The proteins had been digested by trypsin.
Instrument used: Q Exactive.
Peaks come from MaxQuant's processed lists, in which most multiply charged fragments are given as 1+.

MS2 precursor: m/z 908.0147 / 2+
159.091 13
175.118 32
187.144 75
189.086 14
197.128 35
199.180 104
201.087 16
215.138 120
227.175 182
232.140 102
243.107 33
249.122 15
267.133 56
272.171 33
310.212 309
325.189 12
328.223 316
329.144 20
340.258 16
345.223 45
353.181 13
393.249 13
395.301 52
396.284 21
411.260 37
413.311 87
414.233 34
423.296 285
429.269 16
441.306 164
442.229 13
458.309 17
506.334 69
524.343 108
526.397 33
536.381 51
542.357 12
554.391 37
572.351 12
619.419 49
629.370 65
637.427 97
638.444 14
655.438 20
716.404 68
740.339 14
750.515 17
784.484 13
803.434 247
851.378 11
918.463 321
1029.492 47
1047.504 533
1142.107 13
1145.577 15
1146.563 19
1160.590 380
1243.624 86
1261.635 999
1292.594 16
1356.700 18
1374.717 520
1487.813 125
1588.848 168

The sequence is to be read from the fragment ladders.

Precursor (2+) at m/z 908.0147: neutral mass 1814.015 Da.

Series: y; read from: C-terminus; start: water plus a proton (19.018):
y1 175.118: +156.100 = R
y2 232.140: +57.022 = G
y3 345.223: +113.083 = L/I
y4 458.309: +113.086 = L/I
y5 572.351: +114.042 = N
y6 629.370: +57.019 = G
y7 716.404: +87.034 = S
y8 803.434: +87.030 = S
y9 918.463: +115.029 = D
y10 1047.504: +129.041 = E
y11 1160.590: +113.086 = L/I
y12 1261.635: +101.045 = T
y13 1374.717: +113.082 = L/I
y14 1487.813: +113.096 = L/I
y15 1588.848: +101.035 = T
From the final y ion to the full peptide (MH+): 226.17 = maybe L/I + L/I

The b ladder begins at 1.007 (a proton) and is read from the N-terminus:
b2 227.175: +226.168 = maybe L/I + L/I
b3 328.223: +101.048 = T
b4 441.306: +113.083 = L/I
b5 554.391: +113.085 = L/I
b6 655.438: +101.047 = T

From these steps alone: <226.168>TLLTLEDSSGNLLGR. L is written for L/I.

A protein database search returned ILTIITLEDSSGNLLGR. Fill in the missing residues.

IL accounts for the 226.168 gap (calc. 226.168).
The whole peptide comes to 1814.015 Da, against 1814.015 measured.

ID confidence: 99%
Peak labels: 1261.635 = y12, 1047.504 = y10, 1374.717 = y13, 1160.590 = y11, 918.463 = y9, 328.223 = b3, 310.212 = b3-H2O, 423.296 = b4-H2O, 803.434 = y8, 227.175 = b2, 1588.848 = y15, 441.306 = b4, 1487.813 = y14, 215.138 = int LT, 199.180 = a2, 232.140 = y2, 637.427 = b6-H2O, 413.311 = a4, 1243.624 = y12-H2O, 187.144 = int LT-CO, 716.404 = y7, 629.370 = y6, 536.381 = b5-H2O, 1029.492 = y10-H2O, 345.223 = y3, 554.391 = b5, 197.128 = int LT-H2O, 526.397 = a5, 175.118 = y1, 655.438 = b6, 1356.700 = y13-H2O, 750.515 = b7-H2O, 458.309 = y4, 429.269 = int TIIT, 572.351 = y5